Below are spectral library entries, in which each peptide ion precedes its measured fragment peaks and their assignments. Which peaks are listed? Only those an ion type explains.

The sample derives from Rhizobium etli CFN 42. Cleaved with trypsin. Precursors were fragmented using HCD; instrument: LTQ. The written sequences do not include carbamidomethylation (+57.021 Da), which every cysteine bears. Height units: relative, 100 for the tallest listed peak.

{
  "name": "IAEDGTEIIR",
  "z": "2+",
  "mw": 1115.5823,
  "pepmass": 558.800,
  "peaks": [[932.472, 100, "y8"], [1003.506, 90, "y9"], [803.429, 53, "y7"], [185.129, 50, "b2"], [157.134, 47, "a2"], [688.402, 39, "y6"], [175.120, 17, "y1"], [914.461, 13, "y8-H2O"], [530.333, 11, "y4"], [401.289, 9, "y3"], [288.205, 9, "y2"], [201.088, 8, "int AE"], [631.381, 6, "y5"], [314.172, 6, "b3"], [173.093, 5, "int AE-CO"], [316.116, 5, "int AED"], [429.201, 4, "b4"], [785.421, 3, "y7-H2O"], [227.067, 3, "int ED-H2O"], [670.394, 2, "y6-H2O"], [493.254, 2, "y9-H2O²⁺"], [245.078, 2, "int ED"], [286.178, 1, "a3"]]
}
ID confidence: firm

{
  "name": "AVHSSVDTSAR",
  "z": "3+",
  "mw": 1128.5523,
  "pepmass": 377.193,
  "peaks": [[333.190, 100, "y3"], [434.239, 100, "y4"], [549.266, 79, "y5"], [464.228, 59, "b5-H2O"], [175.120, 48, "y1"], [531.255, 47, "y5-H2O"], [308.174, 41, "b3"], [246.158, 41, "y2"], [110.072, 40, "Imm-H"], [482.239, 27, "b5"], [563.297, 21, "b6-H2O"], [225.100, 20, "int HS"], [143.119, 19, "a2"], [395.206, 17, "b4"], [158.093, 15, "y1-NH3"], [290.163, 14, "b3-H2O"], [696.336, 13, "b7"], [229.131, 13, "y2-NH3"], [189.088, 13, "int TS"], [294.121, 12, "int HSS-H2O"], [237.136, 9, "int VH"], [207.089, 9, "int HS-H2O"], [804.390, 9, "y8-H2O"], [316.163, 8, "y3-NH3"], [266.131, 8, "y5-H2O²⁺"], [416.228, 8, "y4-H2O"], [312.132, 7, "int HSS"], [171.078, 6, "int TS-H2O"], [581.309, 6, "b6"], [217.083, 6, "int DT"], [454.244, 6, "a5"], [411.201, 5, "int VHSS"], [717.357, 5, "y7-H2O"], [157.062, 4, "int SS-H2O"], [159.077, 4, "int SA"], [630.325, 4, "y6-H2O"], [217.623, 4, "y4²⁺"], [553.313, 4, "a6"], [199.073, 4, "int DT-H2O"], [315.179, 4, "y3-H2O"], [131.082, 4, "int SA-CO"], [417.209, 4, "y4-NH3"], [471.228, 4, "y9-H2O²⁺"], [175.072, 3, "int SS"], [171.114, 3, "b2"], [161.093, 3, "int TS-CO"], [208.618, 3, "y4-H2O²⁺"]]
}
ID confidence: firm

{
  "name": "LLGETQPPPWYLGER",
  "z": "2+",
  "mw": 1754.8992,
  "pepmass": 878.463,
  "peaks": [[1114.572, 100, "y9"], [1017.519, 16, "y8"], [557.789, 12, "y9²⁺"], [175.120, 9, "y1"], [1343.684, 8, "y11"], [1242.632, 8, "y10"], [199.181, 7, "a2"], [227.177, 6, "b2"], [920.468, 6, "y7"], [230.114, 6, "int TQ"], [509.263, 5, "y8²⁺"], [288.120, 5, "int GET"], [270.110, 4, "int GET-H2O"], [1225.613, 4, "y10-NH3"], [1097.548, 4, "y9-NH3"], [1529.746, 4, "y13"], [284.198, 4, "b3"], [413.242, 3, "b4"], [187.072, 3, "int GE"], [300.158, 3, "int LGE"], [624.338, 3, "b6-H2O"], [361.185, 3, "y3"], [496.279, 2, "b5-H2O"], [474.271, 2, "y4"], [385.246, 2, "a4"], [642.346, 2, "b6"], [136.076, 2, "Imm-Y"], [637.333, 2, "y5"], [212.104, 2, "int TQ-H2O"], [1000.502, 2, "y8-NH3"], [159.092, 1, "Imm-W"]]
}
ID confidence: firm

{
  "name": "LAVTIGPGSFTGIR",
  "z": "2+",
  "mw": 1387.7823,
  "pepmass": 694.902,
  "peaks": [[891.473, 100, "y9"], [834.451, 48, "y8"], [1105.606, 26, "y11"], [1004.556, 24, "y10"], [367.236, 21, "b4-H2O"], [185.130, 14, "b2"], [175.120, 11, "y1"], [385.247, 10, "b4"], [201.125, 6, "int VT"], [284.198, 6, "b3"], [187.145, 6, "int TI-CO"], [480.321, 5, "b5-H2O"], [157.134, 5, "a2"], [254.151, 5, "int AVT-H2O"], [417.729, 5, "y8²⁺"], [272.161, 4, "int AVT"], [446.241, 4, "y9²⁺"], [874.449, 4, "y9-NH3"], [120.082, 4, "Imm-F"], [1204.677, 4, "y12"], [173.130, 4, "int VT-CO"], [325.189, 4, "int IGPG"], [155.082, 3, "int GP"], [215.140, 3, "int TI"], [737.399, 3, "y7"], [183.114, 3, "int VT-H2O"], [873.462, 3, "y9-H2O"], [212.104, 2, "int GPG"], [268.167, 2, "int IGP"], [357.252, 2, "a4"], [345.226, 2, "y3"], [593.344, 2, "y5"], [197.129, 2, "int TI-H2O"], [537.342, 2, "b6-H2O"]]
}
ID confidence: firm